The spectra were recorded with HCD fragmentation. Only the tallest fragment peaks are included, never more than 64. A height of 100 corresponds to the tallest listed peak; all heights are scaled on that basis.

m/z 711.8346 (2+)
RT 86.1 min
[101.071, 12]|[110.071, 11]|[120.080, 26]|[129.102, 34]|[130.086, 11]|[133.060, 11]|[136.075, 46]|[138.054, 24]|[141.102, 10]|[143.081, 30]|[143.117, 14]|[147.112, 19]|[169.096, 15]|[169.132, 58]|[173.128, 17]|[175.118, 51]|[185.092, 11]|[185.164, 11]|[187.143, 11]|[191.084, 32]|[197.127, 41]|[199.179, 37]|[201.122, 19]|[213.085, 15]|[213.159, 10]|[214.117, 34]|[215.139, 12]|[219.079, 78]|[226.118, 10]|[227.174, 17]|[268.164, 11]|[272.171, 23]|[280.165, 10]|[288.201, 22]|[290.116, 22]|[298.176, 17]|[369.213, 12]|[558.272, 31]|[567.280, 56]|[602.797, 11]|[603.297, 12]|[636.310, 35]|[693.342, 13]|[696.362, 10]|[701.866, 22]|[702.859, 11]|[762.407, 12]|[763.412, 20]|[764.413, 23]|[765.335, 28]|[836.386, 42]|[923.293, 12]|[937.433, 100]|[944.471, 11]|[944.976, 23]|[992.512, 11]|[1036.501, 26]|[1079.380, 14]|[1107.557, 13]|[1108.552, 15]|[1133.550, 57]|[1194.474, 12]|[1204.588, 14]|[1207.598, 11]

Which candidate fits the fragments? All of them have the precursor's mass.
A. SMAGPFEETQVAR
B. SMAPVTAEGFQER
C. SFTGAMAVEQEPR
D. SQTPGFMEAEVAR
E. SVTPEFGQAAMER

Answer: B
Number of matched b and y ions: 7 for A, 11 for B, 2 for C, 2 for D and 1 for E.

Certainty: 99%
Fragment ions: 101.071 -> imm(Q) | 120.080 -> imm(F) | 175.118 -> y1 | 191.084 -> a2 | 219.079 -> b2 | 268.164 -> internal APV | 280.165 -> internal PVT-18 | 290.116 -> b3 | 298.176 -> internal PVT | 369.213 -> internal APVT | 558.272 -> y10-18(2+) | 567.280 -> y10(2+) | 602.797 -> y11(2+) | 603.297 -> y11(2+) iso1 | 636.310 -> y5 | 836.386 -> y7 | 937.433 -> y8 | 1036.501 -> y9 | 1133.550 -> y10 | 1204.588 -> y11